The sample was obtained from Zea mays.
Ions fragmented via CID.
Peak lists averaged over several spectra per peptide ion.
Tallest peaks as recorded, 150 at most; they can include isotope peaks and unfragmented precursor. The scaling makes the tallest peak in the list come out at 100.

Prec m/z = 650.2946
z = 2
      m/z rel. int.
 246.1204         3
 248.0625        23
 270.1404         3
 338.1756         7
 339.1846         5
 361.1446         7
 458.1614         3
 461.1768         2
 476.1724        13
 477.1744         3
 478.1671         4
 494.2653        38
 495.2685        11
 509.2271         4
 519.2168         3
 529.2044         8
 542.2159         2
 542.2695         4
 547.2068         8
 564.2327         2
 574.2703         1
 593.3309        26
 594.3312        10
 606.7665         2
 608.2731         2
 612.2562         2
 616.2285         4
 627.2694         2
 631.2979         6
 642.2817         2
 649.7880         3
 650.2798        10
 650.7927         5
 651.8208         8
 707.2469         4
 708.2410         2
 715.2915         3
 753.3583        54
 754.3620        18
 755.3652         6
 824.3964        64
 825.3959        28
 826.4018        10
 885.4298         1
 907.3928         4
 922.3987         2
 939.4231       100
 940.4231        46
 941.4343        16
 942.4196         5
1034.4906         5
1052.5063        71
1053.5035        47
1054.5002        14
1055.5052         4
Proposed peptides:
#1 SC[Carbamidomethyl]LDAC[Carbamidomethyl]VGVYR, near certain, 99%
Chemical formula: C53H86N16O18S2
Explained intensity: 90%
Backbone bonds with an ion: 8 of 10
Matched peaks: 248.06 b2, 338.18 y2, 361.14 b3, 458.16 b4-H2O, 476.17 b4, 477.17 b4 M+1, 494.27 y4, 495.27 y4 M+1, 519.22 a5, 529.20 b5-H2O, 547.21 b5, 593.33 y5, 594.33 y5 M+1, 606.77 y10^2, 650.28 precursor^2, 650.79 precursor^2 M+1, 707.25 b6, 708.24 b6 M+1, 753.36 y6, 754.36 y6 M+1, 755.37 y6 M+2, 824.40 y7, 825.40 y7 M+1, 826.40 y7 M+2, 922.40 y8-NH3, 939.42 y8, 940.42 y8 M+1, 941.43 y8 M+2, 1034.49 y9-H2O, 1052.51 y9, 1053.50 y9 M+1, 1054.50 y9 M+2, 1055.51 y9 M+3